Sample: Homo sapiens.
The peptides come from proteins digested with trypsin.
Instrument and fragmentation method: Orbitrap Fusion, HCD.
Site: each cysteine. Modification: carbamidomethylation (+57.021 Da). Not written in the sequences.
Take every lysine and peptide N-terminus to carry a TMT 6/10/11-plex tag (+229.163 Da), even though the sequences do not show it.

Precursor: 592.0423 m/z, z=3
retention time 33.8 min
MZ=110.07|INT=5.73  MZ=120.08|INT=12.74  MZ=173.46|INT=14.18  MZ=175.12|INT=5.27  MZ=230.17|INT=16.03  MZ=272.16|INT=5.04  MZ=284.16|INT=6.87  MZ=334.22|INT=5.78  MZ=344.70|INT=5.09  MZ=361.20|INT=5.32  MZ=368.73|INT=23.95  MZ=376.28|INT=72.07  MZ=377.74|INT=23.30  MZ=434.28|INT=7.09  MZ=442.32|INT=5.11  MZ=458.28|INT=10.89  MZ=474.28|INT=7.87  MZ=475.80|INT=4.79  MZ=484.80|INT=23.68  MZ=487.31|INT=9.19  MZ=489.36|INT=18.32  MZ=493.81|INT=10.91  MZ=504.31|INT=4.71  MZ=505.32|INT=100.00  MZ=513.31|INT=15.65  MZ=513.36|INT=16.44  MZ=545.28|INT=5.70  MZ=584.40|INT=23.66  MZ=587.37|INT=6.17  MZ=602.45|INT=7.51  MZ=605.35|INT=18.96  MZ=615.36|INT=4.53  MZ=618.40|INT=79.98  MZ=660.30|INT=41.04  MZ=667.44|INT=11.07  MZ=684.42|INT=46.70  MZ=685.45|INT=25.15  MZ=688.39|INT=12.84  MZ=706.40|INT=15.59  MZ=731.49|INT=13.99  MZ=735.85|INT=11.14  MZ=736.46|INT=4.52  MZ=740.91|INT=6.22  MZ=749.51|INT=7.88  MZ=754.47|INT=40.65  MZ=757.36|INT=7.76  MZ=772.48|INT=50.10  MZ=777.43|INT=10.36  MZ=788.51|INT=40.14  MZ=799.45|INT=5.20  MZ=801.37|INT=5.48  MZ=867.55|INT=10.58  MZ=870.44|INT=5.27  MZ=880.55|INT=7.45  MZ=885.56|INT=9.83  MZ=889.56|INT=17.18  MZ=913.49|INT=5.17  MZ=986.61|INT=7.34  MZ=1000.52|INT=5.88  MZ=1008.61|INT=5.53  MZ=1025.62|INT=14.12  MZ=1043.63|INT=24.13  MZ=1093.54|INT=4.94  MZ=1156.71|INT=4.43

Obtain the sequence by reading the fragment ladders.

The 3+ precursor ion, m/z 592.0423, has neutral mass 1773.105 Da.

The y series goes from the C-terminus, and its starting value is water plus a proton (19.018):
y1 376.28: +357.26 = K(+229.16)
y2 505.32: +129.04 = E
y3 618.40: +113.08 = L/I
y4 731.49: +113.09 = L/I
y5 788.51: +57.02 = G
y6 889.56: +101.05 = T
Last y ion to MH+: 884.55 = a gap, not read here

b ladder (N-terminus first), start = proton (1.007):
b2 442.32: +441.31 = a gap, perhaps L/I + V, after taking off the terminal +229.16
b3 513.36: +71.04 = A
b4 584.40: +71.04 = A
b5 685.45: +101.05 = T
b6 772.48: +87.03 = S
b7 885.56: +113.08 = L/I
b8 986.61: +101.05 = T
b9 1043.63: +57.02 = G
b10 1156.71: +113.08 = L/I
Taking water and the last b ion from MH+ leaves 599.39 = a gap, not read here

That gives [441.31]AATSLTGLLEK; these steps do not settle the rest. Read L as L or I.

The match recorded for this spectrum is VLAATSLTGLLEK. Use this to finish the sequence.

[TMT6plex]-VL weighs 441.315, for the gap of 441.31.
Peptide mass: 1773.102 Da (calculated).

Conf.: 0.99
Annotated peaks: whole tag (230.17), internal LTG (272.16), y1 (376.28), b2 (442.32), y2-H2O (487.31), y2 (505.32), b3 (513.36), b4 (584.40), y3 (618.40), b5-H2O (667.44), b5 (685.45), y4 (731.49), b6-H2O (754.47), b6 (772.48), y5 (788.51), b7-H2O (867.55), b7 (885.56), y6 (889.56), b8 (986.61), b9-H2O (1025.62), b9 (1043.63), b10 (1156.71)